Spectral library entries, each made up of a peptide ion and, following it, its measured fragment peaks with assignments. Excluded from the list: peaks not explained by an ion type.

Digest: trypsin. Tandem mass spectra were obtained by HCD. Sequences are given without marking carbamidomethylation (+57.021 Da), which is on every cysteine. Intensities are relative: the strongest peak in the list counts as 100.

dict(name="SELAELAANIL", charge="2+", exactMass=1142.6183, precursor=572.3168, data=[(157.133,8,"internal LA-CO"),(185.128,22,"internal LA"),(186.087,37,"internal AN"),(189.087,58,"a2"),(200.139,30,"internal NI-CO"),(201.086,15,"internal AE"),(215.139,6,"internal EL-CO"),(217.082,100,"b2"),(228.134,18,"internal NI"),(243.133,7,"internal EL"),(245.186,29,"y2"),(257.124,39,"internal AAN"),(296.162,12,"internal ELA-H2O"),(299.171,12,"internal ANI"),(312.155,15,"b3-H2O"),(314.171,49,"internal ELA"),(330.166,58,"b3"),(370.208,29,"internal LAAN"),(383.192,20,"b4-H2O"),(385.207,21,"internal AELA"),(401.202,28,"b4"),(502.247,8,"a5"),(512.234,36,"b5-H2O"),(530.246,36,"b5"),(615.331,12,"a6"),(625.318,25,"b6-H2O"),(643.328,30,"b6"),(696.356,22,"b7-H2O"),(714.366,43,"b7"),(767.391,17,"b8-H2O"),(785.401,20,"b8"),(899.443,10,"b9")])
Est. probability: 0.99

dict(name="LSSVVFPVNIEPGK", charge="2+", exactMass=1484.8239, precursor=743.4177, data=[(147.112,10,"y1"),(169.133,5,"internal PV-CO"),(173.128,13,"a2"),(183.112,13,"b2-H2O"),(187.108,14,"y2-NH3"),(197.129,5,"internal PV"),(201.123,27,"b2"),(204.134,11,"y2"),(219.148,5,"internal VF-CO"),(228.134,10,"internal NI"),(247.145,8,"internal VF"),(256.129,22,"internal SSV-H2O"),(268.166,4,"internal SVV-H2O"),(270.145,61,"b3-H2O"),(274.140,16,"internal SSV"),(283.175,4,"y3-H2O"),(286.176,11,"internal SVV"),(288.155,10,"b3"),(301.187,69,"y3"),(311.171,21,"internal PVN"),(357.178,10,"internal NIE"),(359.230,13,"a4"),(369.213,32,"b4-H2O"),(373.209,23,"internal SSVV"),(387.224,13,"b4"),(412.220,20,"y4-H2O"),(424.256,18,"internal PVNI"),(427.241,10,"y8++"),(430.234,13,"y4"),(468.282,9,"b5-H2O"),(525.303,4,"y5-H2O"),(543.320,11,"y5"),(553.299,42,"internal PVNIE"),(657.361,16,"y6"),(756.422,5,"y7"),(853.479,100,"y8"),(1000.548,77,"y9"),(1099.611,35,"y10"),(1285.719,5,"y12")])
Est. probability: 0.99

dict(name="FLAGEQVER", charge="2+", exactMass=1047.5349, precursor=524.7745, data=[(157.133,1,"internal LA-CO"),(175.118,9,"y1"),(185.127,1,"internal LA"),(233.164,49,"a2"),(258.108,3,"internal EQ"),(261.159,17,"b2"),(304.162,3,"y2"),(403.230,3,"y3"),(514.264,2,"y4-NH3"),(531.287,9,"y4"),(660.329,4,"y5"),(717.351,31,"y6"),(771.363,2,"y7-NH3"),(788.388,100,"y7"),(901.468,8,"y8")])
Est. probability: 0.99